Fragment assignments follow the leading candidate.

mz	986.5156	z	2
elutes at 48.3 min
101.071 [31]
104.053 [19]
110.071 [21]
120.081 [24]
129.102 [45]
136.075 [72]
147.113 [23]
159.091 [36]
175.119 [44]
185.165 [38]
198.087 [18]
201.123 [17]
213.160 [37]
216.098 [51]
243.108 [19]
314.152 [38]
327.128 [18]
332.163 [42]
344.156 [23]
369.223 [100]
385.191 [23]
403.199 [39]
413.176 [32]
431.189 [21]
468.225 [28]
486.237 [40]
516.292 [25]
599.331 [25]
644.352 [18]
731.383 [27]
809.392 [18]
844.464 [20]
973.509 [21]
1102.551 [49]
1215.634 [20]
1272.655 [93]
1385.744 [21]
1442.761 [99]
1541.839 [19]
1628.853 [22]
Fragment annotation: 175.119 y1+ +R, 369.223 y3+ +PP, 516.292 y4+ +F, 644.352 y6+ +GA, 731.383 y7+ +S, 844.464 y8+ +L, 973.509 y9+ +E, 1102.551 y10+ +E, 1215.634 y11+ +I, 1272.655 y12+ +G, 1385.744 y13+ +L, 1442.761 y14+ +G, 1541.839 y15+ +V, 1628.853 y16+ +S, 216.098 b2+ +TN, 344.156 b3+ +Q, 431.189 b4+ +S, 198.087 b2-H2O+, 327.128 b3-NH3+, 413.176 b4-H2O+, 201.123 internal LS, 243.108 internal NQ, 101.071 Imm-Q, 120.081 Imm-F
Possible identities:
1. TNQSVGLGIEELSGAFPPR 0.90
Calculated monoisotopic mass: 1971.0062 Da
Residues the ladder does not order: T1-N2, G14-A15

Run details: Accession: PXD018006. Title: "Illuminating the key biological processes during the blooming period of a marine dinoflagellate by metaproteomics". Taxon: Prorocentrum donghaiense. Recorded for this sample: material: cells (field phytoplankton); setting: coastal sea, dinoflagellate bloom area; extract: tryptic peptides, high-pH reversed-phase fraction. Protein digestion was performed with trypsin. Fragment spectra were generated by HCD and measured on Q Exactive HF.